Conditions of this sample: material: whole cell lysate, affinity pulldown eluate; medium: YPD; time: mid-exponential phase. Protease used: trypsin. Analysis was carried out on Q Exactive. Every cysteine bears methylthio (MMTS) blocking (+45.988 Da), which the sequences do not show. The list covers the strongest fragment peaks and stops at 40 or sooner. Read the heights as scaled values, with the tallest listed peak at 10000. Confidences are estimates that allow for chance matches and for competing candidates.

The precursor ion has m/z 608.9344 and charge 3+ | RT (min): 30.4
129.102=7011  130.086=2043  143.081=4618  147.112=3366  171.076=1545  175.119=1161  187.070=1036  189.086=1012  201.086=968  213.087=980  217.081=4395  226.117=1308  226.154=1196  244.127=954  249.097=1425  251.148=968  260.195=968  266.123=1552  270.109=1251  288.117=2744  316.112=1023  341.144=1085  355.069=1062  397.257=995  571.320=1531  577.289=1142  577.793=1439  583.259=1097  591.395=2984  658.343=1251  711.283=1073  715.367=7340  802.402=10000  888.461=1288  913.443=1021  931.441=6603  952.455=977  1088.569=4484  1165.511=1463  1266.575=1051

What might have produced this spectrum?
* AATDAETSM[Oxidation]ESGSSSHLK, very high, 99%

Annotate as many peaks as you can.
y1+ at 147.112, y2+ at 260.195, y3+ at 397.257, y5+ at 571.320, y6+ at 658.343, y7+ at 715.367, y8+ at 802.402, y9+ at 931.441, y11+ at 1165.511, y11++ at 583.259, y12+ at 1266.575, b2+ at 143.081, b3+ at 244.127, y1-H2O+ at 129.102, y1-NH3+ at 130.086, y9-H2O+ at 913.443, b3-H2O+ at 226.117, b4-H2O+ at 341.144, internal-TS-H2O at 171.076, internal-DA at 187.070, internal-TS at 189.086, internal-AE at 201.086, internal-TD at 217.081, internal-HL at 251.148, internal-ATD-H2O at 270.109, internal-ATD at 288.117, internal-DAE at 316.112

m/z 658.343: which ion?
Ion: y6+. m/z: 658.343. Corresponds to the last 6 residues (SSSHLK), charge 1+.

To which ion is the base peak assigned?
Ion y8+ is the peak at m/z 802.402: the last 8 residues (SGSSSHLK), charge 1+.

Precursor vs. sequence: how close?
Theoretical m/z = 608.9354, thus error = -1.6 ppm.

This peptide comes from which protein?
Divalent cation/proton antiporter GDT1 (GDT1, P38301), residues 23 to 40.